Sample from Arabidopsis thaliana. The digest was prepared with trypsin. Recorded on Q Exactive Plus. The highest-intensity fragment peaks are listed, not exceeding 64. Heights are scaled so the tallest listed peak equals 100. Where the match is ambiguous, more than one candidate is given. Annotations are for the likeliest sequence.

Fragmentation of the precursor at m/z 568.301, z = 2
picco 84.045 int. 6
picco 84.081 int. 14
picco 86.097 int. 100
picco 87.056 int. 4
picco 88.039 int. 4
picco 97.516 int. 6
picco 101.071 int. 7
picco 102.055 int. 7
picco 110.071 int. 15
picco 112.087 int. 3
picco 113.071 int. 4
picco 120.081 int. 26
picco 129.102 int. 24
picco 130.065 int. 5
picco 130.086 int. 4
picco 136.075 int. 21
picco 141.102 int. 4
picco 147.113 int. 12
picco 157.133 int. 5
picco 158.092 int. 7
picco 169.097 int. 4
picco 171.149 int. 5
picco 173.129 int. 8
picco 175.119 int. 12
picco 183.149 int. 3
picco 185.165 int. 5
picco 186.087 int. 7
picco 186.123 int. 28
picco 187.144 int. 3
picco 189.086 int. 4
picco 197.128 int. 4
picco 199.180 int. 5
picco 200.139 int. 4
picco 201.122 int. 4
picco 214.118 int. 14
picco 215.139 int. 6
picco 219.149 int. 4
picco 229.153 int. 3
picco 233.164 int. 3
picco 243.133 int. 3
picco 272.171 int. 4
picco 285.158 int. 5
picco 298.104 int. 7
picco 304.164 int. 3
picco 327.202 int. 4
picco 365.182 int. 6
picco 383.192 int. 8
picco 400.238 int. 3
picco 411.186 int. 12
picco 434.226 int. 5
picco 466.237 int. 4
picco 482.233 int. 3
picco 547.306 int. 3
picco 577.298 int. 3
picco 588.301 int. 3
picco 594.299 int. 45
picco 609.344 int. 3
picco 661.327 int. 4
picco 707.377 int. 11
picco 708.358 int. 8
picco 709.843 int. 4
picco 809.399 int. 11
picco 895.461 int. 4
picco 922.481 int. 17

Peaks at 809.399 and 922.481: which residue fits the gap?
The spacing comes out at 113.082. That corresponds to leucine or isoleucine (L/I), residue mass 113.084.

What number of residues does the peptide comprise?
10 residues.

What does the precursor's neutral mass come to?
Subtract 1.00728 from the m/z and multiply the result by 2: 1134.587 Da.

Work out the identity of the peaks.
y1 +R 175.119; y2 +P 272.171; y7 809.399; y8 +L 922.481; b2 +NV 214.118; b3 +L 327.202; y1-NH3 158.092; a1 87.056; a2 186.123; internal AP-CO 141.102; internal AP 169.097; internal LT-CO 187.144; internal LT-H2O 197.128; internal LT 215.139; imm L/I 86.097; imm R-NH3 112.087; imm F 120.081

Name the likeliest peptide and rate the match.
NVLTMSFAPR, confident